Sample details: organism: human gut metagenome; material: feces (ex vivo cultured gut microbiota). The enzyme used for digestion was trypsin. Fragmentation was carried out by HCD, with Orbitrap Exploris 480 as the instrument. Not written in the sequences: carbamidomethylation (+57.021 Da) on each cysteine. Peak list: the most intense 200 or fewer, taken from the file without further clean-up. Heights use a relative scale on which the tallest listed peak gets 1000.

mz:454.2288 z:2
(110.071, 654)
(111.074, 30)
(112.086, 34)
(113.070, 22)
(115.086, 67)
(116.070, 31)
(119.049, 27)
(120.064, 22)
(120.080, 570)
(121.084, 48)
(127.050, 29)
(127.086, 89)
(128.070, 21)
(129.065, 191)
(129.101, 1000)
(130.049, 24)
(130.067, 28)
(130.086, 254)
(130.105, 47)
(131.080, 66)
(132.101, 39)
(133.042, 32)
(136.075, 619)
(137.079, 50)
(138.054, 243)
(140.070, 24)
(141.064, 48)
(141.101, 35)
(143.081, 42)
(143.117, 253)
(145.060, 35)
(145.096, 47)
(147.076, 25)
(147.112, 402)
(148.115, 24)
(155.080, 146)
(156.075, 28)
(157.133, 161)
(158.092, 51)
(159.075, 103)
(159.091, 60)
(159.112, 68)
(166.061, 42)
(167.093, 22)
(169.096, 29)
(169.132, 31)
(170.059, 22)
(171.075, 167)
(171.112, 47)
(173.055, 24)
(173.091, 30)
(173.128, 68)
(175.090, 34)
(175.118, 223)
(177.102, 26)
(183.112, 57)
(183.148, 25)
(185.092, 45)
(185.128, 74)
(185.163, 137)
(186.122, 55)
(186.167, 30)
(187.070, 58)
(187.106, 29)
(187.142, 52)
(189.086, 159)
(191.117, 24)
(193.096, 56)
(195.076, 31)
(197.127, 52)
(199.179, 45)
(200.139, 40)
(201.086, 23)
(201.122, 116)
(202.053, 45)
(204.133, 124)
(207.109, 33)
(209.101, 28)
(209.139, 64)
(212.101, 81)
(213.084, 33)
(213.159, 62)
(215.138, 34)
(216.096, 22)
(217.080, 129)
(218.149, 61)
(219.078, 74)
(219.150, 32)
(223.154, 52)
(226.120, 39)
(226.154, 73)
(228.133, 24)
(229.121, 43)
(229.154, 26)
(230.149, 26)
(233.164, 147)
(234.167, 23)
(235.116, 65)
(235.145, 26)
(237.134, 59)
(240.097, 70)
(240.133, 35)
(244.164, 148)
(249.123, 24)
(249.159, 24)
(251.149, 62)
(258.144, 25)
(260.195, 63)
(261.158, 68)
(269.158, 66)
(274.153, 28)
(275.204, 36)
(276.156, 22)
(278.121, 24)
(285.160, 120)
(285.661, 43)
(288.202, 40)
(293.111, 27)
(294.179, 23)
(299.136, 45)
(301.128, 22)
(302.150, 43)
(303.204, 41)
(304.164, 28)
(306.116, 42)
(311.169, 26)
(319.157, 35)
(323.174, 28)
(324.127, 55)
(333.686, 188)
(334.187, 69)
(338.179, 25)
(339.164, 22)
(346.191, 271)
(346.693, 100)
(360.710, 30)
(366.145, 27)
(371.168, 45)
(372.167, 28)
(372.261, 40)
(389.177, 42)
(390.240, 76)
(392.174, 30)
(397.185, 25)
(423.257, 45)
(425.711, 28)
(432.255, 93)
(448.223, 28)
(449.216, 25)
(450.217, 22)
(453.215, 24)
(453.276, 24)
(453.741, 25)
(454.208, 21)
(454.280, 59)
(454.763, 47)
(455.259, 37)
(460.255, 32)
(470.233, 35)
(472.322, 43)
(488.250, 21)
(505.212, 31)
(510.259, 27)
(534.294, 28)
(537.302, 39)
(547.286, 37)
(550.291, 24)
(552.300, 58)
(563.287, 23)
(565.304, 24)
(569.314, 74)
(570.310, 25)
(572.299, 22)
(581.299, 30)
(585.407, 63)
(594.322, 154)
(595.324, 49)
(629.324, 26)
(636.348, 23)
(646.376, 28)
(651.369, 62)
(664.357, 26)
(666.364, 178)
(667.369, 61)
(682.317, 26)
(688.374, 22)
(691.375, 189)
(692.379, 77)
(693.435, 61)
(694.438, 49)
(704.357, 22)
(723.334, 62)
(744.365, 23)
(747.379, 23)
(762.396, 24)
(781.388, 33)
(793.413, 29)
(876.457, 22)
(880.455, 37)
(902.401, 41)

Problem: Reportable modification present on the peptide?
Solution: Modifications to report: none.

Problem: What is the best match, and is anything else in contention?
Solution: TDPGFSVGK, probability 0.99

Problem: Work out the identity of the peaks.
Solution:
  120.080 Imm-F
  121.084 Imm-F 13C
  129.101 y1-H2O+
  130.086 y1-NH3+
  147.112 y1+
  148.115 y1+ 13C
  186.122 y2-H2O+
  187.106 y2-NH3+
  189.086 a2+
  204.133 y2+
  217.080 b2+
  302.150 int PGF
  303.204 y3+
  346.191 y7++
  346.693 y7++ 13C
  389.177 int PGFS
  488.250 int PGFSV
  537.302 y5+
  594.322 y6+
  595.324 y6+ 13C
  691.375 y7+
  692.379 y7+ 13C

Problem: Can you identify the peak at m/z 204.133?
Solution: Identity of m/z 204.133: y2+ - the last 2 residues (GK), charge 1+.